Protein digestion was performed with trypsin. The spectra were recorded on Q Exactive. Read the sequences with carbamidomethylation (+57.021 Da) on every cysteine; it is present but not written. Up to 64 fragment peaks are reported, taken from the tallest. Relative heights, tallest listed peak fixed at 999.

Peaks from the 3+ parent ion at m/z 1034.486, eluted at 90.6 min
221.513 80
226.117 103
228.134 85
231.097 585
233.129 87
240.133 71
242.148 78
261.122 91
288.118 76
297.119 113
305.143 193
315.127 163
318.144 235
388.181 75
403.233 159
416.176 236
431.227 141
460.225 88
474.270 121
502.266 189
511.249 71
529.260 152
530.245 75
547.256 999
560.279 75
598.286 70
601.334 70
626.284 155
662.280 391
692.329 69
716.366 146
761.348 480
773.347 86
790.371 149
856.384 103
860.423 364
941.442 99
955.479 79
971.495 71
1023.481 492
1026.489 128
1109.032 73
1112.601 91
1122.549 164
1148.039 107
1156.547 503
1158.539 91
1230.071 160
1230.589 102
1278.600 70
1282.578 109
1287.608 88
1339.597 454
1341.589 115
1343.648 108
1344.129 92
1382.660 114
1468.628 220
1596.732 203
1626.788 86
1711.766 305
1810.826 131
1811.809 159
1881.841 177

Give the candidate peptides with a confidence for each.
TEGQLNFPYGIAVDKEGCVYVVDSGNNR, almost certain

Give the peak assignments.
547.256 → y5+
231.097 → b2+
1156.547 → y21++
1023.481 → y9+
761.348 → y7+
1339.597 → y12+
662.280 → y6+
860.423 → y8+
1711.766 → y15+
416.176 → b4+
318.144 → int. PYG
1468.628 → y13+
1596.732 → y14+
502.266 → int. PYGIA
1122.549 → y10+
315.127 → int. EGQ
1230.071 → y22++
626.284 → b6-NH3+
529.260 → b5+
790.371 → b7+
431.227 → int. PYGI
1810.826 → y16+
1026.489 → y19++
297.119 → int. EGQ-H2O
1282.578 → y11+
1343.648 → y24++
1148.039 → y21-NH3++
856.384 → y15++
941.442 → y17++
261.122 → int. PY
460.225 → y4+
233.129 → int. PY-CO
773.347 → b7-NH3+
228.134 → int. LN
242.148 → int. QL
288.118 → b3+
388.181 → a4+
511.249 → b5-H2O+
601.334 → int. PYGIAV
1278.600 → y23-NH3++